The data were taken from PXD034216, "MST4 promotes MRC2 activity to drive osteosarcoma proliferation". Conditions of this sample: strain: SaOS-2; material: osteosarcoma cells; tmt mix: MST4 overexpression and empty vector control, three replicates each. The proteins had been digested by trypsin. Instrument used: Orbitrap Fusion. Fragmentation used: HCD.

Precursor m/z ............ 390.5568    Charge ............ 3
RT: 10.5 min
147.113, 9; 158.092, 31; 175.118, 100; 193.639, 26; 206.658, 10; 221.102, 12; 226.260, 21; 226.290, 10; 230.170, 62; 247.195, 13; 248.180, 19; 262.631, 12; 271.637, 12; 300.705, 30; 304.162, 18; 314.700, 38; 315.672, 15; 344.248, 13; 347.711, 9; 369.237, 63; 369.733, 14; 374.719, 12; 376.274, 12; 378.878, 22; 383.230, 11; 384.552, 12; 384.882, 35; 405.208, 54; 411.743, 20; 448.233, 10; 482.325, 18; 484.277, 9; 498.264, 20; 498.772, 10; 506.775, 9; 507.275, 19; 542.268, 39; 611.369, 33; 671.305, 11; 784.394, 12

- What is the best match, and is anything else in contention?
  [+229.1629]-RLEHTER
Assignment confidence: 99%
Alternative assignments: none close

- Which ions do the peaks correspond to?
  175.118,y1
304.162,y2
405.208,y3
542.268,y4
271.637,y4^2
671.305,y5
784.394,y6
193.639,b1^2
314.700,b3^2
383.230,b4^2
158.092,y1-NH3
262.631,y4-H2O^2
482.325,b2-NH3
611.369,b3-NH3
374.719,b4-NH3^2
384.552,prec-H2O^3
384.882,prec-NH3^3
230.170,tag ion

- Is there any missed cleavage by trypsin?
  1 skipped, after R1.